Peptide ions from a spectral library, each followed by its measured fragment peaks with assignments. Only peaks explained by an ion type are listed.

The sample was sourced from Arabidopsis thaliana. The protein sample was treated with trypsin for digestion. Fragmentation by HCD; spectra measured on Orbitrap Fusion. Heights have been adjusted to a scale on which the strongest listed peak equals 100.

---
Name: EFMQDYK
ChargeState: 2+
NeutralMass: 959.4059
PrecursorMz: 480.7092
mz: [84.044,84.080,101.070,102.054,104.052,120.080,129.102,130.086,136.075,147.112,244.092,249.122,259.107,260.106,277.117,292.164,310.175,342.655,375.132,390.147,407.155,425.202,535.249,536.234,553.260,667.267,684.300,831.364]
I: [17.2,21.1,9.9,10.2,98.3,57.4,34.6,23.2,44.3,47.8,19.3,50.2,11.5,12.7,7.9,9.8,100.0,3.3,25.1,10.7,4.9,38.0,19.3,52.0,40.0,6.0,52.4,4.4]
ion: ["imm E-H2O","imm K-NH3","imm Q","a1","imm M","imm F","y1-H2O","y1-NH3","imm Y","y1","internal QD","a2","b2-H2O","internal MQ","b2","y2-H2O","y2","y5++","internal MQD","b3-H2O","internal QDY","y3","y4-H2O","y4-NH3","y4","y5-NH3","y5","y6"]
Confidence: high, 99%

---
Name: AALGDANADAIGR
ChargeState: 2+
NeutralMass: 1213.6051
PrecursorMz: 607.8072
mz: [86.096,115.086,143.081,143.118,157.133,158.092,159.076,171.113,175.119,185.128,186.087,187.071,215.114,232.140,242.150,244.093,256.165,258.109,286.140,301.115,313.187,345.224,357.177,372.152,400.218,410.204,416.262,428.214,471.223,499.250,514.263,527.766,531.288,536.773,598.810,602.325,699.342,716.368,787.405,885.403,902.432,941.443,942.426,959.452,1072.535]
I: [29.8,10.4,13.9,1.8,6.3,1.3,5.0,4.8,4.2,3.5,2.0,4.3,1.8,15.9,2.9,4.1,6.0,1.2,16.1,1.5,3.0,6.4,5.8,2.1,1.2,3.6,29.5,3.6,2.0,1.2,2.2,1.7,26.8,6.1,2.9,26.2,4.1,42.5,45.8,2.2,31.3,3.8,5.5,100.0,16.3]
ion: ["imm L/I","a2","b2","internal LG-CO","internal AL-CO","y1-NH3","internal DA-CO","internal LG","y1","internal AL","internal AN","internal DA","y2-NH3","y2","internal ALG","internal GDA","b3","internal ADA","internal LGD","internal DAN","b4","y3","internal ALGD","internal DANA","a5","b5-H2O","y4","b5","y10-H2O++","b6","y5-NH3","y11-H2O++","y5","y11++","parent-H2O++","y6","y7-NH3","y7","y8","y9-NH3","y9","y10-H2O","y10-NH3","y10","y11"]
Confidence: high, 99%

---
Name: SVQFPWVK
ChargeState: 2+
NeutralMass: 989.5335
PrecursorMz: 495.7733
mz: [84.044,84.080,101.071,120.081,129.102,130.086,147.113,159.091,159.113,187.108,217.133,228.133,245.129,246.181,248.140,256.145,265.161,276.136,284.140,315.168,383.209,431.208,432.261,529.315,676.385,787.419,804.445]
I: [9.0,3.1,16.7,3.9,2.6,3.8,7.5,4.3,100.0,17.0,2.2,1.8,3.5,9.0,3.7,6.7,8.6,1.8,19.7,5.2,10.1,4.9,6.1,43.7,19.4,14.4,12.9]
ion: ["imm Q-NH3","imm K-NH3","imm Q","imm F","y1-H2O","y1-NH3","y1","imm W","a2","b2","internal FP-CO","internal VQ","internal FP","y2","internal QF-CO","internal PW-CO","y4++","internal QF","internal PW","b3","internal PWV","internal FPW","y3","y4","y5","y6-NH3","y6"]
Confidence: high, 99%